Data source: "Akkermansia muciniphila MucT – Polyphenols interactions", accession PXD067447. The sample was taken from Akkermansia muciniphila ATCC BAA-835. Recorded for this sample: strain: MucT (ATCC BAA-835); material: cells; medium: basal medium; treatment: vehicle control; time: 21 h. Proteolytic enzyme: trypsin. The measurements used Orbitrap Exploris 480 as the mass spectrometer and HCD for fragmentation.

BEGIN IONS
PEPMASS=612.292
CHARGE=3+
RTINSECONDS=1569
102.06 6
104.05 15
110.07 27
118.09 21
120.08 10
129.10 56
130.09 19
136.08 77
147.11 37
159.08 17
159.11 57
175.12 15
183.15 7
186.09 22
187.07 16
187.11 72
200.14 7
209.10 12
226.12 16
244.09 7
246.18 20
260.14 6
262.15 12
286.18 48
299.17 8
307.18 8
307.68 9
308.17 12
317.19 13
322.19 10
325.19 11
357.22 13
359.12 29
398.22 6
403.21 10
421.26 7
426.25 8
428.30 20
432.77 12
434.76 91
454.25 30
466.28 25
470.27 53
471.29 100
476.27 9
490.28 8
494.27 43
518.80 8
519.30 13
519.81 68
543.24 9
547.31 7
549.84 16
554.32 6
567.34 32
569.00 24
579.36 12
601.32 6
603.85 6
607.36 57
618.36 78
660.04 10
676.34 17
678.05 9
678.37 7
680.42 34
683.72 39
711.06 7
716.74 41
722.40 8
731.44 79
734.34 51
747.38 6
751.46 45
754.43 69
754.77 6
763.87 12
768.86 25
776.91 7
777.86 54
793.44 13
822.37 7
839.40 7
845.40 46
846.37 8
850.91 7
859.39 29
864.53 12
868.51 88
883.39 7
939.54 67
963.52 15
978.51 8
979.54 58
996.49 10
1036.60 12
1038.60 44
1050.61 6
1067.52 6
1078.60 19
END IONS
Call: RYVQEYLDREDSYV
Match confidence: 90%
Alternative assignments: none
Modified residues: none; Calculated mass: 1833.8533 Da; Cleavages seen: 8 of 13; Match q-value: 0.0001; Protein match: ADP-L-glycero-D-manno-heptose-6-epimerase (hldD, B2UQ57); Protein positions: 315-328; Taxon: Akkermansia muciniphila; Residues the ladder does not order: R1-Q4, R9-D11
What each peak is: 102.06 (Imm-E) | 118.09 (y1) | 136.08 (Imm-Y) | 519.30 (a4) | 547.31 (b4) | 676.34 (b5) | 734.34 (b11++) | 768.86 (b12-H2O++) | 777.86 (b12++) | 822.37 (b6-NH3) | 839.40 (b6) | 859.39 (b13++) | 883.39 (y7) | 1067.52 (b8)
Further peaks fit a co-eluting peptide: SVVAHIFPQVK, 2+, precursor 612.86. Ions: 147.11 (y1) | 187.11 (b2) | 246.18 (y2) | 286.18 (b3) | 357.22 (b4) | 471.29 (y4) | 494.27 (b5) | 607.36 (b6) | 618.36 (y5) | 731.44 (y6) | 754.43 (b7) | 868.51 (y7) | 939.54 (y8) | 979.54 (b9) | 1038.60 (y9) | 1078.60 (b10)